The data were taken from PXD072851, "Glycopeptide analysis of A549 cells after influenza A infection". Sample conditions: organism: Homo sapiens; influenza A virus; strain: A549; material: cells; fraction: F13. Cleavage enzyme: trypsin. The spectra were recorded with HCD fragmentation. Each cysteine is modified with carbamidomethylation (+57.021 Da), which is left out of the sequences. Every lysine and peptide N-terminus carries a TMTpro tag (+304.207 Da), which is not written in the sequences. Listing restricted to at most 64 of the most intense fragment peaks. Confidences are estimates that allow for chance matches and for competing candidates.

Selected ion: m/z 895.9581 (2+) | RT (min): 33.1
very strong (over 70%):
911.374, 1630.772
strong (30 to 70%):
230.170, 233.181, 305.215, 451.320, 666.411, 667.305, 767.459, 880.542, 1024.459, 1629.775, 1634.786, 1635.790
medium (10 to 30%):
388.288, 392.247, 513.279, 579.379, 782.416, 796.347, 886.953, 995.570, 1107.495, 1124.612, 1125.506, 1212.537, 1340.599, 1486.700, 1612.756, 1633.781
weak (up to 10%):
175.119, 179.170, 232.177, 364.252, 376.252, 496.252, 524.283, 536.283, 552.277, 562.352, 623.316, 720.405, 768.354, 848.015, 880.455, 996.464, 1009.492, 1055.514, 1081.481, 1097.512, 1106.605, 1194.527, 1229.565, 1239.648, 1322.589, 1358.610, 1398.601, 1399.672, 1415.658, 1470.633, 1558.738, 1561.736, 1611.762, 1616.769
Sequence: SCDEDLTSQK (high)
Modified residues: only the fixed ones; Formula: C61[13C]14H125N15[15N]4O28S; Calculated mass: 1789.9013 Da; Share of listed intensity explained: 52%; Bonds covered: 9 of 9; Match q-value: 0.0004
Assigned peaks:
b5: 911.374
y1: 451.320
y3: 666.411
b3: 667.305
cleaved tag: 305.215
y5: 880.542
y4: 767.459
b6: 1024.459
b1: 392.247
b7: 1125.506
y2: 579.379
b4: 796.347
y7: 1124.612
b9: 1340.599
y6: 995.570
b7-H2O: 1107.495
b8: 1212.537
prec-H2O++: 886.953
b8-H2O: 1194.527
b9-H2O: 1322.589
y2-NH3: 562.352
b2: 552.277
a1: 364.252
y9: 1399.672
a2: 524.283
a4: 768.354
a6: 996.464
y7-H2O: 1106.605
a7: 1097.512
y8: 1239.648